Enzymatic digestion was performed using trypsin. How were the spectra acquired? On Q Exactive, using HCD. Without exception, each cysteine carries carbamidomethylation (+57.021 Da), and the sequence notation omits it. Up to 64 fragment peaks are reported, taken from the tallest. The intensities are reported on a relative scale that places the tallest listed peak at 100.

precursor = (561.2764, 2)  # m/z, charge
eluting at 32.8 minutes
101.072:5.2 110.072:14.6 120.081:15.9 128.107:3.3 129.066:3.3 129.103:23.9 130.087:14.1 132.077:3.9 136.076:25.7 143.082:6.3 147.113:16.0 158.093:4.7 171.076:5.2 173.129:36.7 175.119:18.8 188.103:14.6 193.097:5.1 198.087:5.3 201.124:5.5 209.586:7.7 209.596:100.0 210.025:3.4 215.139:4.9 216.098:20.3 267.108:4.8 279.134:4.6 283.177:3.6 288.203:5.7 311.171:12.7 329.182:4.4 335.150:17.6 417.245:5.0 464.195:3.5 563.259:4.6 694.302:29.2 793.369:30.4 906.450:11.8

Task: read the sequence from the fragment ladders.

With m/z 561.2764 and charge 2+, the precursor has a neutral mass of 1120.538 Da.

y series, reading in from the C-terminus, initial value water plus a proton (19.018):
y1 175.119: +156.101 = R
y2 335.150: +160.031 = C(+57.02)
y3 464.195: +129.045 = E
y4 563.259: +99.064 = V
y5 694.302: +131.043 = M
y6 793.369: +99.067 = V
y7 906.450: +113.081 = L/I
Remainder from the last y ion to MH+: 215.10 = perhaps N + T, or Q + S (order unknown)

Here is the b series, read from the N-terminus and starting from a proton (1.007):
b2 216.098: +215.091 = perhaps N + T, or Q + S (order unknown)
b3 329.182: +113.084 = L/I

Reading, N- to C-terminus: [215.091]LVMVECR (unresolved stretches are given as masses). L stands for leucine or isoleucine, which have the same mass.

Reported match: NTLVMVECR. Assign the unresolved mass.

NT weighs 215.091, for the gap of 215.091.
Peptide mass: 1120.537 Da (calculated).

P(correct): 0.99
What each peak is: y1-NH3 158.093, y1 175.119, a2 188.103, b2-H2O 198.087, b2 216.098, b3-H2O 311.171, b3 329.182, y2 335.150, y3 464.195, y4 563.259, y5 694.302, y6 793.369, y7 906.450